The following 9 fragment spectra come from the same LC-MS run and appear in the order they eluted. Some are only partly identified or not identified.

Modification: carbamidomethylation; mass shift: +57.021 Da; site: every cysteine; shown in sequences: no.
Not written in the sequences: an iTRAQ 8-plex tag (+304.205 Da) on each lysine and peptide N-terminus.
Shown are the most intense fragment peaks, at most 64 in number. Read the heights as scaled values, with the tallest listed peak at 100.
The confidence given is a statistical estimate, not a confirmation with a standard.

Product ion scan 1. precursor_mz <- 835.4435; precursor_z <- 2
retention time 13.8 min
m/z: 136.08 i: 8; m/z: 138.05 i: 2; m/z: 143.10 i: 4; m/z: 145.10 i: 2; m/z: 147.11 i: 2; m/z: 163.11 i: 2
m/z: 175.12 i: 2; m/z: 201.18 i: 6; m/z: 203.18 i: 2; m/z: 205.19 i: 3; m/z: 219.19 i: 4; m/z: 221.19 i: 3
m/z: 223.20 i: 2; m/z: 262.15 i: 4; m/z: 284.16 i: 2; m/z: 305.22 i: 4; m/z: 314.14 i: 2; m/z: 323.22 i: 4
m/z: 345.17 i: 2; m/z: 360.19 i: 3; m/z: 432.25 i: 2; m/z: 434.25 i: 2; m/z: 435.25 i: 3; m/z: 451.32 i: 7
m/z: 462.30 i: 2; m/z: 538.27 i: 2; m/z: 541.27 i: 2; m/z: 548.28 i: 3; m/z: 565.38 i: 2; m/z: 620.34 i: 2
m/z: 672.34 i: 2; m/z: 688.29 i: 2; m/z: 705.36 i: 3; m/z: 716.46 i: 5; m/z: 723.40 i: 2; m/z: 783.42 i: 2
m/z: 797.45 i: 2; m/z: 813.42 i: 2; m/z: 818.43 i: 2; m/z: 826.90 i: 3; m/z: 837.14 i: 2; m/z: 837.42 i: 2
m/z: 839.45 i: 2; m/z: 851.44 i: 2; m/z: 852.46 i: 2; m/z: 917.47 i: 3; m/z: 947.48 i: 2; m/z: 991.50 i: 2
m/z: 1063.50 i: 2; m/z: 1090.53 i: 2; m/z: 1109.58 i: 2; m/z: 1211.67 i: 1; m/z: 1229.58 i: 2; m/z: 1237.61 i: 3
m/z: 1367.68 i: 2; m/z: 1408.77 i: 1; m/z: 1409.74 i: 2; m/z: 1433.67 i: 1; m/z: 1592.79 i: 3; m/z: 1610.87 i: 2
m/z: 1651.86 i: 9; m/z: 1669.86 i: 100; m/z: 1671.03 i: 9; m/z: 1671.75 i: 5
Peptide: FRDEISGEVASR, probability 90%
Chemical formula: C64[13C]7H116N21[15N]O24
Residues the ladder does not order: F1-D3, S6-G7, V9-A10
Peak annotations: 175.12 -> y1 | 262.15 -> y2 | 432.25 -> y4 | 705.36 -> y7 | 818.43 -> y8 | 947.48 -> y9 | 723.40 -> b3 | 852.46 -> b4 | 1109.58 -> b7 | 1669.86 -> precursor

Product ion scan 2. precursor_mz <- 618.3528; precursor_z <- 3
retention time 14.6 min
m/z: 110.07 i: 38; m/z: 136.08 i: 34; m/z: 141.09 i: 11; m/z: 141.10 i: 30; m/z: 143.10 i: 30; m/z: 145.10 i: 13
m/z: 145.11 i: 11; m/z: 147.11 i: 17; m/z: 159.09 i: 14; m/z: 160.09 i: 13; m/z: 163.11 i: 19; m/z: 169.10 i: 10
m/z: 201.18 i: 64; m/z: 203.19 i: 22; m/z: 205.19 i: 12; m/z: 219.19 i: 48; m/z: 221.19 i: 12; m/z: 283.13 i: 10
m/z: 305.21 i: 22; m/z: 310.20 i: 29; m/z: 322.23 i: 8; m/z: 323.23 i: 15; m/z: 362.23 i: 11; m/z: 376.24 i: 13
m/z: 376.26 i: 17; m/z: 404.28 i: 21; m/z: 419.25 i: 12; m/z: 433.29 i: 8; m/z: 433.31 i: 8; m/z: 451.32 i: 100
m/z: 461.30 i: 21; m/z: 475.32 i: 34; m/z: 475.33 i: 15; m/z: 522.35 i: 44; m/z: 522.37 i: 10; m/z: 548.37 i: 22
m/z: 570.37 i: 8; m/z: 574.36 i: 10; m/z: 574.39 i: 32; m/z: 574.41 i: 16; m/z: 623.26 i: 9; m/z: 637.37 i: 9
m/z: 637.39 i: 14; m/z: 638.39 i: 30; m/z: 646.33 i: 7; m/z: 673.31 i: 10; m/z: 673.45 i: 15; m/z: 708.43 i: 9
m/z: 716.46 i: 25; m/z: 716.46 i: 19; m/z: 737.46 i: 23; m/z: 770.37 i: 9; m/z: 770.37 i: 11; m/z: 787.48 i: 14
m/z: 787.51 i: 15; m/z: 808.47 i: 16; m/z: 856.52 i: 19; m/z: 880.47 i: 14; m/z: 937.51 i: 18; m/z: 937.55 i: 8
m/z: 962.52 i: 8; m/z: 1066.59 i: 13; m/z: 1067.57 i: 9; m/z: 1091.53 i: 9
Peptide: AVVVNSVDGADAK, probability 99%
Chemical formula: C66[13C]14H137N21[15N]2O26
Taxon: Arachis hypogaea
Residues the ladder does not order: S6-V7, D8-G9
Peak annotations: 451.32 -> y1 | 522.35 -> y2 | 637.37 -> y3 | 708.43 -> y4 | 880.47 -> y6 | 1066.59 -> y8 | 376.26 -> b1 | 475.32 -> b2 | 574.39 -> b3 | 673.45 -> b4 | 787.51 -> b5 | 433.31 -> y1-H2O | 962.52 -> y7-NH3 | 856.52 -> b6-H2O | 305.21 -> cleaved tag

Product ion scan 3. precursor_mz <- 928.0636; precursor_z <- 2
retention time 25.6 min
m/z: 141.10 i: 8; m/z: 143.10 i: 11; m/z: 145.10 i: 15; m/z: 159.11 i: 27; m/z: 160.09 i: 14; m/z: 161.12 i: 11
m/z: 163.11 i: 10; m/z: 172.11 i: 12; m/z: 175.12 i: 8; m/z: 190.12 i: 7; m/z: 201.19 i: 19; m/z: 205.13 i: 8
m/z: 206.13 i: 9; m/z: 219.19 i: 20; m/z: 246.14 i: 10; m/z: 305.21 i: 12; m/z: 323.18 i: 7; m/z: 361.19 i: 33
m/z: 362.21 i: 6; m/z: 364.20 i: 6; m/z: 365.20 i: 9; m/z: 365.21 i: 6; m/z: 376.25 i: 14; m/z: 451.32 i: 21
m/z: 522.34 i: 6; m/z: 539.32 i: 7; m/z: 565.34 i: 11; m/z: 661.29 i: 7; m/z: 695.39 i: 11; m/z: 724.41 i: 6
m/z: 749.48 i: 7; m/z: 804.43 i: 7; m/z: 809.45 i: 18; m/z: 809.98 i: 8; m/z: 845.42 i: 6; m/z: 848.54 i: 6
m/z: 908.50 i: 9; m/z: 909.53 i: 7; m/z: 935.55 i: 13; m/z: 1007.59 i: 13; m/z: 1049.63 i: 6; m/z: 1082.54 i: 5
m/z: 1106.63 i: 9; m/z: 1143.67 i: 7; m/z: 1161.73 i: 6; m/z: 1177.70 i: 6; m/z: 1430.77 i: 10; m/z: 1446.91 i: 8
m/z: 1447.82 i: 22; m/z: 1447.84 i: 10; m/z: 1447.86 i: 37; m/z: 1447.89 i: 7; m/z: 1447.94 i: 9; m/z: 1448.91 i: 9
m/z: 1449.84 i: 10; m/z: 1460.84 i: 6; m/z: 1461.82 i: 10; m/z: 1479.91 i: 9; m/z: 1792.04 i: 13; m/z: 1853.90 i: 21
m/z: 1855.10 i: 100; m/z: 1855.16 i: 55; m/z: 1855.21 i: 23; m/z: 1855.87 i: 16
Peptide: AYGVNVVVAINK, probability 90%
Chemical formula: C71[13C]14H143N21[15N]2O22
Residues the ladder does not order: Y2-V4, I10-N11
Peak annotations: 451.32 -> y1 | 749.48 -> y4 | 848.54 -> y5 | 1479.91 -> y11 | 376.25 -> b1 | 695.39 -> b4 | 809.45 -> b5 | 908.50 -> b6 | 1007.59 -> b7 | 1106.63 -> b8 | 1177.70 -> b9 | 305.21 -> cleaved tag

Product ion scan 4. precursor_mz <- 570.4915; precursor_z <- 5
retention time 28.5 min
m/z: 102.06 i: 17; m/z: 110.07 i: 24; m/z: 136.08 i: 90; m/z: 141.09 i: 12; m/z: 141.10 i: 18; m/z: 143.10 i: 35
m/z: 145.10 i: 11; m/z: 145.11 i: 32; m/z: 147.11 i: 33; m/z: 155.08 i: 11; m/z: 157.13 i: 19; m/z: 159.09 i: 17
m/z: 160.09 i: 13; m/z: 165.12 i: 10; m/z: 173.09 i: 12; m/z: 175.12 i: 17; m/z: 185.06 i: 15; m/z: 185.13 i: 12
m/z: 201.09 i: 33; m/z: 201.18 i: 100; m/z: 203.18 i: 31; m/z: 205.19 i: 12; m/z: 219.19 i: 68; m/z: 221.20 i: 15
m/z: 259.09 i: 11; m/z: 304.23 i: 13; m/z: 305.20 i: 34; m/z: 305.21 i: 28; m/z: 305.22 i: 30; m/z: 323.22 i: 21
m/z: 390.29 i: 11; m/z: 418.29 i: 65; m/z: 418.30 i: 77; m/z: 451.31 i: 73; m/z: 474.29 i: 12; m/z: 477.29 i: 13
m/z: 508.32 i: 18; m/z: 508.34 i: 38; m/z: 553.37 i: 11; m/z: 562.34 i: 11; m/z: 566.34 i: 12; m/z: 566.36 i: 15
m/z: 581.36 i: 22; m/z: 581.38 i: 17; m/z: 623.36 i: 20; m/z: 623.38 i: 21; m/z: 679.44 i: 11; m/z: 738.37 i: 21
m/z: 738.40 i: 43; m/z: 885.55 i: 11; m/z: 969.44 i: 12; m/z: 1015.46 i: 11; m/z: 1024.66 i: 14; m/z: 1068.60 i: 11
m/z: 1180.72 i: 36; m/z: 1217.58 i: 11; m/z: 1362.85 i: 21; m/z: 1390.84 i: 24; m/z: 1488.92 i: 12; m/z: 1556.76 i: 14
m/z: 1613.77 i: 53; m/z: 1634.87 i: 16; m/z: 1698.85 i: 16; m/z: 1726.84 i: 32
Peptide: LYMEARPM(+15.99)EDGLAEAIDDGK, probability 80%; or LYM(+15.99)EARPMEDGLAEAIDDGK, probability 20%
These differ only in where the modification sits.
Peak annotations under the best match: 451.31 -> y1 | 508.34 -> y2 | 623.36 -> y3 | 738.40 -> y4 | 418.30 -> b1 | 581.36 -> b2 | 1068.60 -> b6 | 1556.76 -> b10 | 1613.77 -> b11 | 1726.84 -> b12 | 553.37 -> a2 | 1698.85 -> a12 | 102.06 -> E immonium | 136.08 -> Y immonium

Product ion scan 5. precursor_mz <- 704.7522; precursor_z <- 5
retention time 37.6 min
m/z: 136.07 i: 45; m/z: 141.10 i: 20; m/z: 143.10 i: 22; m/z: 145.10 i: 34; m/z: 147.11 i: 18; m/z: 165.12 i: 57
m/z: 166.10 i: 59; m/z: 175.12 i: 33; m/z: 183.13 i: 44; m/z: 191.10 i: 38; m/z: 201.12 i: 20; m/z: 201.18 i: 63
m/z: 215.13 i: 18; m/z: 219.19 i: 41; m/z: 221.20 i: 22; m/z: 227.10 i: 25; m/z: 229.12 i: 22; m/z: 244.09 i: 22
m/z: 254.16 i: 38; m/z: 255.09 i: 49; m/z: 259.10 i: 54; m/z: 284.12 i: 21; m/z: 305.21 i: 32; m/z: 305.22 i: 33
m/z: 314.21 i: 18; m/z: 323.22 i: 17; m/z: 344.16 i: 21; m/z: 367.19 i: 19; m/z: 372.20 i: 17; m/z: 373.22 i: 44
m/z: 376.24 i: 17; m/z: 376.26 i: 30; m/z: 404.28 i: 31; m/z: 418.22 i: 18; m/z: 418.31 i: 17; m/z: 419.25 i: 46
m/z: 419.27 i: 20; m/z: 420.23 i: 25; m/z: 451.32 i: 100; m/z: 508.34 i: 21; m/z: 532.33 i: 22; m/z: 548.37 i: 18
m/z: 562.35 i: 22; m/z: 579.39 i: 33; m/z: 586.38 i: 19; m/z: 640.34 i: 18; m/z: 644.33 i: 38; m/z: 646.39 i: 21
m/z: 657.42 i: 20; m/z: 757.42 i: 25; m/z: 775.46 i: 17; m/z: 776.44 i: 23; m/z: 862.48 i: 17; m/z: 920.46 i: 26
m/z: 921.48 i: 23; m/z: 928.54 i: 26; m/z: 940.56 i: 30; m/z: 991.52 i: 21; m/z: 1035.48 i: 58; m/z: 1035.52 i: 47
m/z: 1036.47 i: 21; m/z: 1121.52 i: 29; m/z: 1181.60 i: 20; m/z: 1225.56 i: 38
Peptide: NLNESEDQLAYEGPEFTDLDENLQK, probability 60%; or other, probability 40%
Peak annotations: 451.32 -> y1 | 579.39 -> y2 | 419.25 -> b1 | 532.33 -> b2 | 646.39 -> b3 | 991.52 -> b6 | 562.35 -> y2-NH3 | 757.42 -> b4-H2O | 136.07 -> Y immonium

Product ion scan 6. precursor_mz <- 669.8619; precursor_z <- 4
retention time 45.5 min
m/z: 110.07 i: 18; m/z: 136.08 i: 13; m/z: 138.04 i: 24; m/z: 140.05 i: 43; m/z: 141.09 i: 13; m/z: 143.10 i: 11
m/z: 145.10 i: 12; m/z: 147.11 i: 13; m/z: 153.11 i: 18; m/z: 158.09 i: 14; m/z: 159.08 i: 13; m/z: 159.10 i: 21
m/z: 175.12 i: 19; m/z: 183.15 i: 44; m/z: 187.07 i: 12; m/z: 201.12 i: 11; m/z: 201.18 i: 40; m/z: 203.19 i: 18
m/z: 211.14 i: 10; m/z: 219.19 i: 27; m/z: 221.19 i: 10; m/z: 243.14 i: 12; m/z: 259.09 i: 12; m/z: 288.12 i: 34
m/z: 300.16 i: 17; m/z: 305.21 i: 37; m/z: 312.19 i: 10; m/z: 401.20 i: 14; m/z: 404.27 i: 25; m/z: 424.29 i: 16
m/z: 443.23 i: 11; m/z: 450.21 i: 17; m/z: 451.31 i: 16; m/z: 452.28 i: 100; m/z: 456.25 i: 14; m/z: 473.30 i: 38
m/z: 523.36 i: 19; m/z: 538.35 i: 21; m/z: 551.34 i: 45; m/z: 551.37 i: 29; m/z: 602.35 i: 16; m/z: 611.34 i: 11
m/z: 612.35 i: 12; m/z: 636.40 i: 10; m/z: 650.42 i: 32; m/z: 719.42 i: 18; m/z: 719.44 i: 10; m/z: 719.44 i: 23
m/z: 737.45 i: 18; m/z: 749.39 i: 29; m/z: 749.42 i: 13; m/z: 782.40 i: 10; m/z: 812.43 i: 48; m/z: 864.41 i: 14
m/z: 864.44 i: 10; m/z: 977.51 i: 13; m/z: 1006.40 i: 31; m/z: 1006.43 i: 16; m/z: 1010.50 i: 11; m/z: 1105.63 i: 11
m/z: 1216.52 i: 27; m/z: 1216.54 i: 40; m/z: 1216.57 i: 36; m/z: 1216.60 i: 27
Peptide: FVVSPITGELIPISEMSEHMR, probability 90%
Chemical formula: C112[13C]7H194N29[15N]O35S2
Residues the ladder does not order: P5-I11, P12-I13, S14-M20
Peak annotations: 175.12 -> y1 | 1006.40 -> y8 | 1216.54 -> y10 | 452.28 -> b1 | 551.34 -> b2 | 650.42 -> b3 | 737.45 -> b4 | 158.09 -> y1-NH3 | 719.44 -> b4-H2O | 424.29 -> a1 | 523.36 -> a2 | 288.12 -> int TGE | 611.34 -> int PITGEL | 110.07 -> H immonium | 305.21 -> cleaved tag

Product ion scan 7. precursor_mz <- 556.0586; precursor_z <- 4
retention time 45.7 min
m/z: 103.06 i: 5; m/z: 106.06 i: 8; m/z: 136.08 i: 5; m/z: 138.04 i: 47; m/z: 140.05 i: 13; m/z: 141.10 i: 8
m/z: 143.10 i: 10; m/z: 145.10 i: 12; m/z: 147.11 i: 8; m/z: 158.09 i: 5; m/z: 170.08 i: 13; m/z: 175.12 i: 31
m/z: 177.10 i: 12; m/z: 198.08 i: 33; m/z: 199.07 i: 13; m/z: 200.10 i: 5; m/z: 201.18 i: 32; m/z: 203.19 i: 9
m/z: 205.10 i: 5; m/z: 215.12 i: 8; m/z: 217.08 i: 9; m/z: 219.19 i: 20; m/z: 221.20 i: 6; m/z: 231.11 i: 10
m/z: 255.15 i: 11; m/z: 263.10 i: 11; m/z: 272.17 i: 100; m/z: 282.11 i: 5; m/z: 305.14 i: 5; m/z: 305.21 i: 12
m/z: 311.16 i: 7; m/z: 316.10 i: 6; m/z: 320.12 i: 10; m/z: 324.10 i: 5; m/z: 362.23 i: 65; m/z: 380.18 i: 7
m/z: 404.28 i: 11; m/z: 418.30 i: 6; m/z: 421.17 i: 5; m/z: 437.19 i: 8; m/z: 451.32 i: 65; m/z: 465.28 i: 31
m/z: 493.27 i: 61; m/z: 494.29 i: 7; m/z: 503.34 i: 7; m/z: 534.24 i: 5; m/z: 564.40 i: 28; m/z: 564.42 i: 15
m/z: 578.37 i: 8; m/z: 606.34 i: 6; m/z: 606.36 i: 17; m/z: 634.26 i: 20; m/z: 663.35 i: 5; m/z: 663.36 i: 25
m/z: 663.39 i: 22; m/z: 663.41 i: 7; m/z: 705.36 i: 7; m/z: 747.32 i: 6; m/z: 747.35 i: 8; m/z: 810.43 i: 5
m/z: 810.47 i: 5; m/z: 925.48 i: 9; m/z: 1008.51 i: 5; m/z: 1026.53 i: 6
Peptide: GMLGFDTAQFDGILK, probability 99%
Chemical formula: C87[13C]14H161N23[15N]2O28S
Taxon: Arachis hypogaea
Residues the ladder does not order: A8-I13
Peak annotations: 451.32 -> y1 | 564.40 -> y2 | 362.23 -> b1 | 493.27 -> b2 | 606.36 -> b3 | 663.39 -> b4 | 810.43 -> b5 | 925.48 -> b6 | 1026.53 -> b7 | 1008.51 -> b7-H2O | 465.28 -> a2 | 578.37 -> a3 | 320.12 -> int GFD | 305.21 -> cleaved tag

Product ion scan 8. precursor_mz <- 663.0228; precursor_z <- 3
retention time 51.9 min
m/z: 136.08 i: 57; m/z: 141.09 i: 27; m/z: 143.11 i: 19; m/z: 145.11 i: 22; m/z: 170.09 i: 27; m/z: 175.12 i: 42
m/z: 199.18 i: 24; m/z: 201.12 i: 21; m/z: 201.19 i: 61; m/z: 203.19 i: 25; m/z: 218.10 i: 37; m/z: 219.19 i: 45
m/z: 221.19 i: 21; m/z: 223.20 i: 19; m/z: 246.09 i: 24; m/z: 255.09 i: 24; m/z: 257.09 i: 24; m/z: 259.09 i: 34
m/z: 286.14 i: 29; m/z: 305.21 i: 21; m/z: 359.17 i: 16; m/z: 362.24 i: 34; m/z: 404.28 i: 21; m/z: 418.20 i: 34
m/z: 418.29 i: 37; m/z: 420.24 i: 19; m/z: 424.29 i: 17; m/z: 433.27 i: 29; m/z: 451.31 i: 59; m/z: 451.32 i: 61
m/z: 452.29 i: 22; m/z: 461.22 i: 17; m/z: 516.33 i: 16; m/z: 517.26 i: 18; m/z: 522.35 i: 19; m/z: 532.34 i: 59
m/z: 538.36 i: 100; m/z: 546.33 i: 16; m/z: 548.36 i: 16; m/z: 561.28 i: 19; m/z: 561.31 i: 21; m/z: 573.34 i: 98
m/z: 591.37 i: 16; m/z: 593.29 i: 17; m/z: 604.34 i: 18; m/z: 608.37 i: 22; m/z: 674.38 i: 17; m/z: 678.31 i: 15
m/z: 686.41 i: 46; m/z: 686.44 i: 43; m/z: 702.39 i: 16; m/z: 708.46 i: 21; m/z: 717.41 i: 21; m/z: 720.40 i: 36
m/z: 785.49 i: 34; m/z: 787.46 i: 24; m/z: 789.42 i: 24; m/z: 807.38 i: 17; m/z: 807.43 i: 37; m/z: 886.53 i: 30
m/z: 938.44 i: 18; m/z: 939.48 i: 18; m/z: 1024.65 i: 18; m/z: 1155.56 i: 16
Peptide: QASESMYTVLGDIIR, probability 99%
Chemical formula: C79[13C]7H143N22[15N]O28S
Taxon: Arachis hypogaea
Residues the ladder does not order: A2-E4, G11-I14
Peak annotations: 175.12 -> y1 | 573.34 -> y5 | 686.41 -> y6 | 785.49 -> y7 | 886.53 -> y8 | 433.27 -> b1 | 720.40 -> b4 | 807.43 -> b5 | 938.44 -> b6 | 789.42 -> b5-H2O | 286.14 -> int LGD | 136.08 -> Y immonium | 305.21 -> cleaved tag

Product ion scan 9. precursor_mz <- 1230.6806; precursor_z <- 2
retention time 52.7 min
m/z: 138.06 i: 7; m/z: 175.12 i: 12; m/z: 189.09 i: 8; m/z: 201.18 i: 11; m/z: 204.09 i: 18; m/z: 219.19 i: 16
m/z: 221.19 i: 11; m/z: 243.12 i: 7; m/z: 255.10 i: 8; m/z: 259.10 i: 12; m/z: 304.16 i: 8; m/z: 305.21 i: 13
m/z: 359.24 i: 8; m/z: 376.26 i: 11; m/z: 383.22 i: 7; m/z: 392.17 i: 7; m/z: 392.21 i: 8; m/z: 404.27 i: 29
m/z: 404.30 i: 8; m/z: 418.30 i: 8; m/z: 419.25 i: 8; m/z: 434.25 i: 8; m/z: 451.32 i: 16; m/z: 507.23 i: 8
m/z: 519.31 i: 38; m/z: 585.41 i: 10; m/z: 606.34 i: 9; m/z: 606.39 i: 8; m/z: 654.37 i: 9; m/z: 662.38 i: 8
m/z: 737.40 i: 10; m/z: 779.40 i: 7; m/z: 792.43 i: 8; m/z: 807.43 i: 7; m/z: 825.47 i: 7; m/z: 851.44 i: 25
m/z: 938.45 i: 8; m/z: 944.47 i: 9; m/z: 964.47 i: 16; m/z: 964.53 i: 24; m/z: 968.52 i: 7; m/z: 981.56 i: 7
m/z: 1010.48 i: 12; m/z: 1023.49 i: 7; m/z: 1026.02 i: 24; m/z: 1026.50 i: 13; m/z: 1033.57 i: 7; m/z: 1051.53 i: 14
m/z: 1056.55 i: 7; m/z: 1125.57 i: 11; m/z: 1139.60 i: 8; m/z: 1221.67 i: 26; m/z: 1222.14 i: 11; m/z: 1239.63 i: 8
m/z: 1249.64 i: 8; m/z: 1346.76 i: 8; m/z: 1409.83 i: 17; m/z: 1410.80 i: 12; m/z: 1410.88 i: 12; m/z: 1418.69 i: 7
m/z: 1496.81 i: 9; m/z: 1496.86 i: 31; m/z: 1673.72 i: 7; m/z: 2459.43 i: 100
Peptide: VDSMNLSPSAAEQQILLLAR, probability 90%
Chemical formula: C99[13C]7H182N29[15N]O34S
Taxon: Arachis hypogaea
Residues the ladder does not order: P8-I15, L18-A19
Peak annotations: 175.12 -> y1 | 359.24 -> y3 | 585.41 -> y5 | 1409.83 -> y13 | 1496.86 -> y14 | 404.27 -> b1 | 519.31 -> b2 | 606.34 -> b3 | 737.40 -> b4 | 851.44 -> b5 | 964.53 -> b6 | 1051.53 -> b7 | 1221.67 -> precursor-H2O++ | 1222.14 -> precursor-NH3++

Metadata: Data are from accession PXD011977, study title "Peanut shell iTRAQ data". The sample was prepared from Arachis hypogaea. Experimental condition: run type: fraction series; material: shell; extract: high-pH reversed-phase peptide fraction; itraq channels: mixed treatment conditions. Enzyme used for proteolysis: trypsin. Recorded on TripleTOF 5600.